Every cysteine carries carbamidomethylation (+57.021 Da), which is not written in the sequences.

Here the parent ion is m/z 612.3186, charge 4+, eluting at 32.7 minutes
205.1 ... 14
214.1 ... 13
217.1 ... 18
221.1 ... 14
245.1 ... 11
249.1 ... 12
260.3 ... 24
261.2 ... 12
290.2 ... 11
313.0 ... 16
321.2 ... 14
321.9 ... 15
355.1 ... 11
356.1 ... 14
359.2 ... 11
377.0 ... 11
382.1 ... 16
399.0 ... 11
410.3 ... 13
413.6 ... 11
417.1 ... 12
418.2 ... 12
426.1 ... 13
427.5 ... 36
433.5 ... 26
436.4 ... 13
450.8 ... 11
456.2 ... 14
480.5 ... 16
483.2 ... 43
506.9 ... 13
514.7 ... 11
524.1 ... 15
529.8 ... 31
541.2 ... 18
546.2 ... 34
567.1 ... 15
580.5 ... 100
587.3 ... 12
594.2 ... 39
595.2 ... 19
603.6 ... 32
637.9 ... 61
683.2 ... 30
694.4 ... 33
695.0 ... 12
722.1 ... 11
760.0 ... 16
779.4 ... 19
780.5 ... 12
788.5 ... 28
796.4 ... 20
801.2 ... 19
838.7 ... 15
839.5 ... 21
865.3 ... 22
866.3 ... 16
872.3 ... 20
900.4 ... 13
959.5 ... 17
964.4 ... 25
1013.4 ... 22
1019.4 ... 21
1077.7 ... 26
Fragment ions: y(3) at 417.1 | y(4) at 546.2 | y(5) at 683.2 | y(6) at 796.4 | y(7) at 959.5 | y(10)++ at 637.9 | y(11)++ at 694.4 | y(12)++ at 760.0 | y(13)++ at 788.5 | y(14)++ at 838.7 | b(4)++ at 214.1 | b(5) at 541.2 | b(6)++ at 321.9 | b(8)++ at 436.4 | b(13)++ at 695.0 | b(4)-NH3 at 410.3 | y(8)++ or b(10)++ at 529.8 | y(6)-NH3 or y(13)-H2O++ at 779.4
Top candidate: KANINTQTGMITDVYLHENRK, confident, 99%
Modified residues: none
Elemental formula: C104H172N32O34S
Precursor error: +0.8 ppm
Share of listed intensity explained: 31%
Observed mass: 2445.245 Da
Stretches of unproven order: K1-I4, T12-D13, N19-K21

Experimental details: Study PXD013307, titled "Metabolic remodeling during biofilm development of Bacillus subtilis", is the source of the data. The sample under study is from Bacillus subtilis subsp. subtilis NCIB 3610 = ATCC 6051 = DSM 10. The sample: strain: NCIB 3610; material: pellicle biofilm cells; time: 28 h. The proteins underwent trypsin digestion. MS2 fragmentation method: HCD. Fragment m/z values are accurate only to about 0.5.